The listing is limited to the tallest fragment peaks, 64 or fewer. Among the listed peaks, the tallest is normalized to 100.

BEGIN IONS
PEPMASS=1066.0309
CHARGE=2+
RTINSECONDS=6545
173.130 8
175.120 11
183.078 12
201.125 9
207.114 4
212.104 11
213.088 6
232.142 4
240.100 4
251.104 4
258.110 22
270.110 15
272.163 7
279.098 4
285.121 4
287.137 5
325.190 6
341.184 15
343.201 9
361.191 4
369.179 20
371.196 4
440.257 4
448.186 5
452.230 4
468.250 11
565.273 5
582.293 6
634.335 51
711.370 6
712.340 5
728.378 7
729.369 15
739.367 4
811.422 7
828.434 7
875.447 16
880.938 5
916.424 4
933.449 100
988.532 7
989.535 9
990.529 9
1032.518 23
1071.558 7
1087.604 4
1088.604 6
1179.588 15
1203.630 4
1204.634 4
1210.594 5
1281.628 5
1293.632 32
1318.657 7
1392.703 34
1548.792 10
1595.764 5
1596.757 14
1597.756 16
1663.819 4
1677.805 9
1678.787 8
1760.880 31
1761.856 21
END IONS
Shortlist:
* EAGLPDGVVNFVPSDGPTFGR, confident
Formula: C95H143N25O31
Theoretical neutral mass: 2130.0382 Da
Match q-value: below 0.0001
Source protein: Multifunctional fusion protein (101741966, A0A8R1WLM8)
Residues whose order the peaks leave open: E1-G3, G7-V8, P13-D15, G16-F19
Annotation:
- 175.120: y1
- 232.142: y2
- 634.335: y6
- 933.449: y9
- 1032.518: y10
- 1179.588: y11
- 1293.632: y12
- 1392.703: y13
- 1548.792: y15
- 1663.819: y16
- 1760.880: y17
- 880.938: y17^2
- 258.110: b3
- 371.196: b4
- 468.250: b5
- 739.367: b8
- 916.424: y9-NH3
- 183.078: b2-H2O
- 240.100: b3-H2O
- 343.201: a4
- 440.257: a5
- 711.370: a8
- 213.088: int(PD)
- 270.110: int(PDG)
- 361.191: int(VNF)
- 369.179: int(PDGV)
- 582.293: int(PDGVVN)

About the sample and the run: This sample is of Bombyx mori origin. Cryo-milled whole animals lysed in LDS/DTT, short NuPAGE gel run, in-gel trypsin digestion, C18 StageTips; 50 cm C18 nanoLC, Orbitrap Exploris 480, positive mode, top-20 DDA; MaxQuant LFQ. Digestion of the proteins employed trypsin. Acquired on Orbitrap Exploris 480 with HCD.